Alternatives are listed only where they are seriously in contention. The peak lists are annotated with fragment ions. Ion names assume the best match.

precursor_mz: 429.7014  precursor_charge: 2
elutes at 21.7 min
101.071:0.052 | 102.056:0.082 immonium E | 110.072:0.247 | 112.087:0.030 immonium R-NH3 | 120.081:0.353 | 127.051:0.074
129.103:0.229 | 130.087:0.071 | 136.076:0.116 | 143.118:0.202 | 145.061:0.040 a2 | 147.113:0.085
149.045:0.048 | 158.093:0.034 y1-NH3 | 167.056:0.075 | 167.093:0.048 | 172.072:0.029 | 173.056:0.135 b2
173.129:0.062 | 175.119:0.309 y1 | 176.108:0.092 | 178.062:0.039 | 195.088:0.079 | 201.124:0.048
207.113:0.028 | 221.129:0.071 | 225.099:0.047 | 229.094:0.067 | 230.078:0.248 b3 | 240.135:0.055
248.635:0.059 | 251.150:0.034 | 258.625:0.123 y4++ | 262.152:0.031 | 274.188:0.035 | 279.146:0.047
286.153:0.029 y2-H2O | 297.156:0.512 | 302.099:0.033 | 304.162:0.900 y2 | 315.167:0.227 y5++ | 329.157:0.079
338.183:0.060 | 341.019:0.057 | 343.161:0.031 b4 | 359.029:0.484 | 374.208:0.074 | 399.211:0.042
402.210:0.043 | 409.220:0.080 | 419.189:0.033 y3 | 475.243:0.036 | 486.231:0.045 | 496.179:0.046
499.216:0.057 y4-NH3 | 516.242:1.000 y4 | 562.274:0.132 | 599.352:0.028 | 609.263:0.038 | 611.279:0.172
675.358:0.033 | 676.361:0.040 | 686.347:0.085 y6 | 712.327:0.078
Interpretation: GDGIPDER
P(correct): 0.99
Mass error: +0.4 ppm; Matched intensity: 43%; Cleavages seen: 6 of 7; Source protein: Transient receptor potential cation channel subfamily V member 2 (Trpv2, Q9WTR1); Location: 690-697; Observed mass: 857.388 Da
Apparently also in the isolation window: GHDGELISHYR (3+, m/z 428.54): b2 195.088, y2 338.183, y3 475.243, b5 496.179, y4 562.274, b6 609.263, y5 675.358

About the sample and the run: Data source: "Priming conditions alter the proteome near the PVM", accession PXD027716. Sample from Mus musculus. The sample: strain: T. gondii ME49 expressing GFP and luciferase; material: bone marrow-derived dendritic cells; treatment: Toxoplasma gondii infection; time: 2 h post-infection. Peptides were produced with trypsin as the protease. Fragment spectra were generated by HCD and measured on Q Exactive HF.